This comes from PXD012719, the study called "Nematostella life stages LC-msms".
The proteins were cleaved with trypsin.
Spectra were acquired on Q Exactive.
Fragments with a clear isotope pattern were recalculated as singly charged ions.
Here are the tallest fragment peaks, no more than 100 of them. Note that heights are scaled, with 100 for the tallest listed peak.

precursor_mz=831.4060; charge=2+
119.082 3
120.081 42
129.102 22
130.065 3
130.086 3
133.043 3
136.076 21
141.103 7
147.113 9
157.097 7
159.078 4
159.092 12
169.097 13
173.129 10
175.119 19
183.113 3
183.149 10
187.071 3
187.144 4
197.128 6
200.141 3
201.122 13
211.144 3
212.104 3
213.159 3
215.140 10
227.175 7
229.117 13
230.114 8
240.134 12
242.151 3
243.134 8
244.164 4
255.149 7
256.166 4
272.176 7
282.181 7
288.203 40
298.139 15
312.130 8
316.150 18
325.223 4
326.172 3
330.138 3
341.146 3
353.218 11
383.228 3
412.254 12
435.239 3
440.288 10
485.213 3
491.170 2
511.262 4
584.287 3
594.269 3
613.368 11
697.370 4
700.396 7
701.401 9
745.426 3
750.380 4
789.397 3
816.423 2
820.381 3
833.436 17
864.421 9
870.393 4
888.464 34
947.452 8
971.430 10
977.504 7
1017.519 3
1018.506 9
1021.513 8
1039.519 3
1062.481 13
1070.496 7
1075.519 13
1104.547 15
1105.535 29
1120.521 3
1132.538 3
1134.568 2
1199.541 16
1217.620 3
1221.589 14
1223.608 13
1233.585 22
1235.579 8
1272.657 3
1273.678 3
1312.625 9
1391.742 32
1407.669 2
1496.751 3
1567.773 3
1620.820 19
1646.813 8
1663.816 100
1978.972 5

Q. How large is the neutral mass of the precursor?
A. Computed: 1660.797 Da. Method: (m/z − 1.00728) × 2.

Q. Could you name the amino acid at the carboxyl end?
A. Arginine, written R.

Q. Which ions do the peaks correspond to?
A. {"y1": 175.119, "y2": 288.203, "y5": 613.368, "y6": 700.396, "y8": 888.464, "y9": 1017.519, "y10": 1104.547, "y11": 1233.585, "b2": 229.117, "b3": 316.150, "b3-H2O": 298.139, "a2": 201.122, "int PLD": 326.172}

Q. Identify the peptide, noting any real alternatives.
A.
- LDSIESEGMSPLDLR, 0.99

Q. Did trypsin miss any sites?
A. Count: 0.